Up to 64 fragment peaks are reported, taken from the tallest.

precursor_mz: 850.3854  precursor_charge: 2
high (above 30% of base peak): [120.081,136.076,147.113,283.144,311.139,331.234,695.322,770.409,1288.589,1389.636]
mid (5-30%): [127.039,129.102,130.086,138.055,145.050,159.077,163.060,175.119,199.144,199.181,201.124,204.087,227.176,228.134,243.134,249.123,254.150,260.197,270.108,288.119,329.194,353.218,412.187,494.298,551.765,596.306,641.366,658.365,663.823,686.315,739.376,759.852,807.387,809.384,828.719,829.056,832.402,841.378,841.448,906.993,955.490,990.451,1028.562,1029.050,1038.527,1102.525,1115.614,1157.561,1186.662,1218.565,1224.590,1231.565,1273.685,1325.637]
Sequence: YFTGEM[Oxidation]NAEFYALK
ID confidence: near certain, 99%
Runners-up: none in contention
PTMs: oxidation on M6; Precursor mass error: -2.2 ppm; Share of listed intensity explained: 70%; Source protein: Transcription-associated protein 1 (Nipped-A, Q8I8U7); Location: 3010-3023; Protein's organism: Drosophila melanogaster; Order not shown by the fragments: Y1-F2
Matched peaks:
* 120.08 = imm. F
* 129.10 = y1-H2O
* 130.09 = y1-NH3
* 136.08 = imm. Y
* 147.11 = y1
* 159.08 = internal TG
* 249.12 = internal FT
* 260.20 = y2
* 270.11 = internal TGE-H2O
* 283.14 = a2
* 288.12 = internal TGE
* 311.14 = b2
* 331.23 = y3
* 412.19 = b3
* 494.30 = y4
* 551.77 = y9 2+
* 641.37 = y5
* 686.32 = y12-H2O 2+
* 695.32 = y12 2+
* 759.85 = y13-H2O 2+
* 770.41 = y6
* 841.38 = precursor-H2O 2+
* 841.45 = y7
* 955.49 = y8
* 1038.53 = y9-CH4SO
* 1102.53 = y9
* 1224.59 = y11-CH4SO
* 1231.57 = y10
* 1288.59 = y11
* 1325.64 = y12-CH4SO
* 1389.64 = y12

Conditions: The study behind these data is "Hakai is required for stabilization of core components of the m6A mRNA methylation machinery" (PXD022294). Biological source: Drosophila melanogaster. The sample: strain: S2R+; material: cells; genotype: control knockdown (lacZ dsRNA). For digestion, trypsin was used. These are HCD spectra acquired on Q Exactive Plus.